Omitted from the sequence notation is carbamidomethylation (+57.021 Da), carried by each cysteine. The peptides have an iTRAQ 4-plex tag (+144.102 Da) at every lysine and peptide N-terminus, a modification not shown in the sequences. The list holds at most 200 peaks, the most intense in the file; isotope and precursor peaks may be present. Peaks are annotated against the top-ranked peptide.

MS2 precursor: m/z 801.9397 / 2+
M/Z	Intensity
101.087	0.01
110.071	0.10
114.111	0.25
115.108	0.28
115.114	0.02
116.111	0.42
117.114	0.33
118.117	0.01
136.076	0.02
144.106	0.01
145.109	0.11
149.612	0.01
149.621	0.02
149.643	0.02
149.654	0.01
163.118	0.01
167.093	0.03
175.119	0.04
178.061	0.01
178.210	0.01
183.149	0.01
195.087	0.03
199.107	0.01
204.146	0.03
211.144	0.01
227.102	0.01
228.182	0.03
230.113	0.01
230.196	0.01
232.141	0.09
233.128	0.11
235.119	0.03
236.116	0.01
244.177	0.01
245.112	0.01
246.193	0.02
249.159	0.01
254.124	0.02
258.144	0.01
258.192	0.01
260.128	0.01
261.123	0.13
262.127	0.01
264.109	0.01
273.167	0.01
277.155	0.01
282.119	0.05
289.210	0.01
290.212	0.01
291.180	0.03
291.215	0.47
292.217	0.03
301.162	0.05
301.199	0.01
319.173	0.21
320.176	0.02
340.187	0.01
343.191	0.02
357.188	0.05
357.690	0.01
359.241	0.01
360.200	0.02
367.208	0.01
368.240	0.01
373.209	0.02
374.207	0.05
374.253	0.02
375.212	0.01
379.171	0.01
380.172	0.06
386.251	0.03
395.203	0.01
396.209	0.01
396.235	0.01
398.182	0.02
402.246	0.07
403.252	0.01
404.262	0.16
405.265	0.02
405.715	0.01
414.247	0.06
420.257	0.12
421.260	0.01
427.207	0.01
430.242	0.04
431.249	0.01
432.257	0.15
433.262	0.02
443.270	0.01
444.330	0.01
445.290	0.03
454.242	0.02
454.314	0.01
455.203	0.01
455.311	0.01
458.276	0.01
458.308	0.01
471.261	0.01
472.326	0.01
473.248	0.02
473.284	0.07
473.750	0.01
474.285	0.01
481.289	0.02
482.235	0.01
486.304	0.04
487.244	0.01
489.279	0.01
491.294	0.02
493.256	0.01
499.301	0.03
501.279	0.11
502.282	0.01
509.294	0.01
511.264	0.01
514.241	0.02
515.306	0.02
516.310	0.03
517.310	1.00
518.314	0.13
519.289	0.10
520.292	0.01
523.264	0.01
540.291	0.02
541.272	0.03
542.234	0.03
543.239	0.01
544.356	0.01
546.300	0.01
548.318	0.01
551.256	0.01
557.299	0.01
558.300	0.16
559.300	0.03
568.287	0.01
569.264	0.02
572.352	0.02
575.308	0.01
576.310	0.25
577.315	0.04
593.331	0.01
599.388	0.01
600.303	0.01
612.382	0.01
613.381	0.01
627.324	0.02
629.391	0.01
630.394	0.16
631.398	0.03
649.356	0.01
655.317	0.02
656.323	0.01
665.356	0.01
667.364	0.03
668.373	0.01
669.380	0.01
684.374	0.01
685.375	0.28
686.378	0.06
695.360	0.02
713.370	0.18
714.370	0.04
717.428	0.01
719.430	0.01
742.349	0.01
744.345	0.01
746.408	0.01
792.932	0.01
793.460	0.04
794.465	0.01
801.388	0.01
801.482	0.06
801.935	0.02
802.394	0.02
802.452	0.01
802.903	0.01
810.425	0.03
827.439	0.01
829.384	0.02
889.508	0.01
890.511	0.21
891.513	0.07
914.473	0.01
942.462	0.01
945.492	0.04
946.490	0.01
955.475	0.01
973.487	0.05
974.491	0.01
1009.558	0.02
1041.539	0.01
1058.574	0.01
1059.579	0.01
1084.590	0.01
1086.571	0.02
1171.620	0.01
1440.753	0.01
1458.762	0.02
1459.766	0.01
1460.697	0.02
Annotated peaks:
ion	m/z
y(3)	517.310
y(1)	291.215
reporter	116.111
reporter	117.114
a(6)	685.375
reporter	115.108
reporter	114.111
b(5)	576.310
b(2)	319.173
y(6)	890.511
b(6)	713.370
b(5)-H2O	558.300
a(3)	404.262
y(4)	630.394
b(3)	432.257
int PY	261.123
y(3) M+1	518.314
y(2)	420.257
b(4)-H2O	501.279
int PY-CO	233.128
tag ion	145.109
imm. H	110.071
b(4)	519.289
b(1)	232.141
y(2)-H2O	402.246
y(6) M+1	891.513
a(6) M+1	686.378
b(3)-H2O	414.247
int SGH	282.119
b(2)-H2O	301.162
b(8)	973.487
b(6)(2+)	357.188
int PYL	374.207
b(6) M+1	714.370
b(5) M+1	577.315
y(5)	793.460
a(8)	945.492
y(3)-H2O	499.301
y(4) M+1	631.398
a(2)	291.180
a(1)	204.146
int HP	235.119
b(5)-H2O M+1	559.300
int GH-CO	167.093
b(7)	810.425
int GH	195.087
y(1) M+1	292.217
b(3) M+1	433.262
b(6)-H2O	695.360
b(2) M+1	320.176
imm. Y	136.076
prec(2+)	801.935
int HPY	398.182
b(9)	1086.571
y(7)-H2O	1009.558
a(3) M+1	405.265
a(4)	491.294
reporter	115.114
a(8) M+1	946.490
b(8) M+1	974.491
int ISGH	395.203
a(5)	548.318
int LP-CO	183.149
int SGH-H2O	264.109
b(4)-H2O M+1	502.282
int PYLP	471.261
y(9)	1171.620
int PY M+1	262.127
b(7)(2+)	405.715
int GHPY	455.203
b(4) M+1	520.292
int PE	227.102
int HPYL	511.264
b(6)(2+) M+1	357.690
int PE-CO	199.107
int LP	211.144
y(2) M+1	421.260
int LPE	340.187
y(8)	1084.590
a(9)	1058.574
int PYL M+1	375.212
y(2)-H2O M+1	403.252
b(8)(2+)	487.244
prec-H2O(2+)	792.932
int PYLPE	600.303
reporter M+1	118.117
int ISG	258.144
b(8)-H2O	955.475
y(4)-H2O	612.382
y(5) M+1	794.465
int YL-CO	249.159
y(4)-H2O M+1	613.381
int SGHP	379.171
int YL	277.155
Putative IDs:
1. SSISGHPYLPEK | 0.99
PTMs: only the fixed ones
Elemental formula: C67[13C]6H115N17[15N]2O21
Monoisotopic mass: 1601.8657 Da
Mass error: -0.5 ppm
Matched intensity: 82%
Bond coverage: 11 of 11
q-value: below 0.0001
Protein match: Sperm microtubule inner protein 6 (SPMIP6, Q2MH31)
Organism: Mus musculus

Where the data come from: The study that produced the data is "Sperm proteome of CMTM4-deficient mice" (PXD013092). Sample: Mus musculus. Sample conditions: material: sperm; itraq mix: Cmtm4 knockout and wild type. Enzyme: trypsin. The experiment used Q Exactive as its mass spectrometer.